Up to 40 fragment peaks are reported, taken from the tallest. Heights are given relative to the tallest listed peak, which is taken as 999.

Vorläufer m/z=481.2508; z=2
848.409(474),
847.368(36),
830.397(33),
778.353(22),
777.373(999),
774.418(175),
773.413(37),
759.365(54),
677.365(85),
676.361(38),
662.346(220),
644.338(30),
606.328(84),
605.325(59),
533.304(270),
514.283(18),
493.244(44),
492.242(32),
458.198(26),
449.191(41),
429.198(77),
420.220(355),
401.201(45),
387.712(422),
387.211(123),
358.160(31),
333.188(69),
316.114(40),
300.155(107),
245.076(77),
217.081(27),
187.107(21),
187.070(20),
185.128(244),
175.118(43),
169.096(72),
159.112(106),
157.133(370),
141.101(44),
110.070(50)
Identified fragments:
m/z 175.118: y(1)
m/z 333.188: y(3)
m/z 420.220: y(4)
m/z 533.304: y(5)
m/z 662.346: y(6)
m/z 777.373: y(7)
m/z 848.409: y(8)
m/z 185.128: b(2)
m/z 300.155: b(3)
m/z 429.198: b(4)
m/z 644.338: y(6)-H2O
m/z 759.365: y(7)-H2O
m/z 830.397: y(8)-H2O
m/z 157.133: a(2)
m/z 401.201: a(4)
m/z 187.070: int(AD)
m/z 217.081: int(DE-CO)
m/z 245.076: int(DE)
m/z 316.114: int(ADE)
m/z 358.160: int(DEL)
Best hit: LADELSSAR
Confidence: 0.99
Close rivals: none in contention
Monoisotopic mass: 960.4876 Da; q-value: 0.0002; Order taken from the database: S7-A8
Probably mixed in: SVPAIESTR, 2+, precursor 480.26. Ions: b(2) 187.107, y(4) 492.242, y(5) 605.325, y(6) 676.361, y(7) 773.413

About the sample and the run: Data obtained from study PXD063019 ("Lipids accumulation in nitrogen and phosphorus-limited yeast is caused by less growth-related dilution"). Organisms in this study: Yarrowia lipolytica and Rhodotorula toruloides. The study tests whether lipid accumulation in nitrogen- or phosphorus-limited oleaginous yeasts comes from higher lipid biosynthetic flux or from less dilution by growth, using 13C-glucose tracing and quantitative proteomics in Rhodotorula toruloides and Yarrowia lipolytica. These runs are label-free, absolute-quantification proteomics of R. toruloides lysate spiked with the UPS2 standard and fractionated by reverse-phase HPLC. Experimental condition: strain: IFO0880; material: cells; method: label-free data-dependent acquisition, Orbitrap Fusion Lumos. Digestion enzyme: trypsin. For these spectra the fragmentation method was HCD.